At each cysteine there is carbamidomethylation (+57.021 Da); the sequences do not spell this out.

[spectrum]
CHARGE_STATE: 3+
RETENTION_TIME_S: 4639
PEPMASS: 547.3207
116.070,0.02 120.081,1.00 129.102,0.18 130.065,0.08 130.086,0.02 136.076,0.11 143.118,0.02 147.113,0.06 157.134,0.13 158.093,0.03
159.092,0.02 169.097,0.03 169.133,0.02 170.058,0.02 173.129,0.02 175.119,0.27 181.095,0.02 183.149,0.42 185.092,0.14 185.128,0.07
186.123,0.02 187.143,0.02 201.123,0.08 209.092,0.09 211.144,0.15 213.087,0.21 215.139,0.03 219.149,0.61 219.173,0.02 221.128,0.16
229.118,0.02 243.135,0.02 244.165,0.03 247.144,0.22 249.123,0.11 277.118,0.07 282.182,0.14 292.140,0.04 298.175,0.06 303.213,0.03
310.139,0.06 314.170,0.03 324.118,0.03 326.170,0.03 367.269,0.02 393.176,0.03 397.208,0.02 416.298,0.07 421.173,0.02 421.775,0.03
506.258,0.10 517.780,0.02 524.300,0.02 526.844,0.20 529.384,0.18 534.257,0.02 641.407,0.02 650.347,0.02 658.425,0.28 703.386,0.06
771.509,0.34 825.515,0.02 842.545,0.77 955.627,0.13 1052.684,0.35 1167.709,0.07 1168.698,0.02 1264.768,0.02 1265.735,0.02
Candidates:
- VFEPDPIAIEILKR: very strong, 99%
Modified residues: none
Elemental formula: C77H126N18O21
Share of listed intensity explained: 80%
Backbone bonds with an ion: 12 of 13
Annotated peaks:
120.081: Imm-F
157.134: int IA-CO
158.093: y1-NH3
175.119: y1
183.149: int PI-CO
185.092: int PD-CO
185.128: int IA
211.144: int PI
213.087: int PD
215.139: int IE-CO
219.149: a2
243.135: int IE
247.144: b2
249.123: int FE-CO
277.118: int FE
282.182: int PIA
303.213: y2
310.139: int PDP
314.170: int AIE
326.170: int DPI
397.208: int DPIA
416.298: y3
421.775: y7(2+)
526.844: y9(2+)
529.384: y4
658.425: y5
771.509: y6
825.515: y7-NH3
842.545: y7
955.627: y8
1052.684: y9
1167.709: y10
1264.768: y11

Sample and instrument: Material from Hyphomicrobium sp. MC8b was analysed. Recorded for this sample: strain: MC8b; material: cells; medium: mineral minimal medium; time: exponential phase; genome: PRJEB40967. Proteins were digested with trypsin. Note that the instrument was Q Exactive HF.